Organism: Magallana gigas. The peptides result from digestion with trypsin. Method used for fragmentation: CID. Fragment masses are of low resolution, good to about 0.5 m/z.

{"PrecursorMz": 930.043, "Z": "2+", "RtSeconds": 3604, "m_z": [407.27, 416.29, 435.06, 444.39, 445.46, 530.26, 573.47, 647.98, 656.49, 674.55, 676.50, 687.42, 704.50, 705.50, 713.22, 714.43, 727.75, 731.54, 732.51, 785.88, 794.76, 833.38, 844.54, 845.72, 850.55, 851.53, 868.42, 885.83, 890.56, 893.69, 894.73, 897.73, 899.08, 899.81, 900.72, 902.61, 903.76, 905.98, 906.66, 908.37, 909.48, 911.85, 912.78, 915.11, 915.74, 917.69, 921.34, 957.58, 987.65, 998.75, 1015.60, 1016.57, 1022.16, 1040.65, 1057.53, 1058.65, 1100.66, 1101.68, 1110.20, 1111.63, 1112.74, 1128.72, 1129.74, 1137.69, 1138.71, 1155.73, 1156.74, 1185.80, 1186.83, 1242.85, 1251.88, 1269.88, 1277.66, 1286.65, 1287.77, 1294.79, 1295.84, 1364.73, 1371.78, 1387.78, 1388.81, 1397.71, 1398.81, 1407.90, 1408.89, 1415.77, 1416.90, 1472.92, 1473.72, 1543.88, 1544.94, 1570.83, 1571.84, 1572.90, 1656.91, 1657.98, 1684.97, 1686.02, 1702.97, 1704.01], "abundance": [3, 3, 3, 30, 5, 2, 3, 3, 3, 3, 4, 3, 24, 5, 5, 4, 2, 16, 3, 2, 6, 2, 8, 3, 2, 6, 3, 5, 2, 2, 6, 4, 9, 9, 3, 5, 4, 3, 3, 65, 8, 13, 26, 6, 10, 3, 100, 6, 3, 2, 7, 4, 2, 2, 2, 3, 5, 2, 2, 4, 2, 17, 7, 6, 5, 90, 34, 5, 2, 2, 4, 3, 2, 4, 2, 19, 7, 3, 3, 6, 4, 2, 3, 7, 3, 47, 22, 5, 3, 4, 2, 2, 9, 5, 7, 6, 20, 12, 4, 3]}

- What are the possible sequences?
  1) ASLYIRPTLIGTEGVLR 99%

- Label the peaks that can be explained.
  m/z 444.39: y4
m/z 573.47: y5 +E
m/z 674.55: y6 +T
m/z 731.54: y7 +G
m/z 844.54: y8 +I
m/z 957.58: y9 +L
m/z 1058.65: y10 +T
m/z 1155.73: y11 +P
m/z 704.50: b6
m/z 902.61: b8 +PT
m/z 1015.60: b9 +L
m/z 1128.72: b10 +I
m/z 1185.80: b11 +G
m/z 1415.77: b13 +TE
m/z 1472.92: b14 +G
m/z 1571.84: b15 +V
m/z 1684.97: b16 +L
m/z 1040.65: y10-H2O
m/z 1137.69: y11-H2O
m/z 1294.79: y12-NH3
m/z 1407.90: y13-NH3
m/z 530.26: b5-H2O
m/z 687.42: b6-NH3
m/z 1111.63: b10-NH3
m/z 1397.71: b13-H2O
m/z 1398.81: b13-NH3
m/z 407.27: a4
m/z 676.50: a6
m/z 987.65: a9
m/z 1543.88: a15
m/z 921.34: p-H2O++
m/z 445.46: y4 13C
m/z 705.50: b6 13C
m/z 732.51: y7 13C
m/z 845.72: y8 13C
m/z 903.76: b8 13C
m/z 1016.57: b9 13C
m/z 1112.74: b10-NH3 13C
m/z 1129.74: b10 13C
m/z 1156.74: y11 13C
m/z 1186.83: b11 13C
m/z 1295.84: y12-NH3 13C
m/z 1408.89: y13-NH3 13C
m/z 1416.90: b13 13C
m/z 1572.90: b15 13C
m/z 1686.02: b16 13C

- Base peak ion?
  m/z 921.34 = p-H2O++; the whole peptide after loss of water.

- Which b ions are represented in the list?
  b6, b8, b9, b10, b11, b13, b14, b15 and b16.

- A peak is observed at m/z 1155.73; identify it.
  That peak, m/z 1155.73, is y11: the last 11 residues (PTLIGTEGVLR), charge 1+.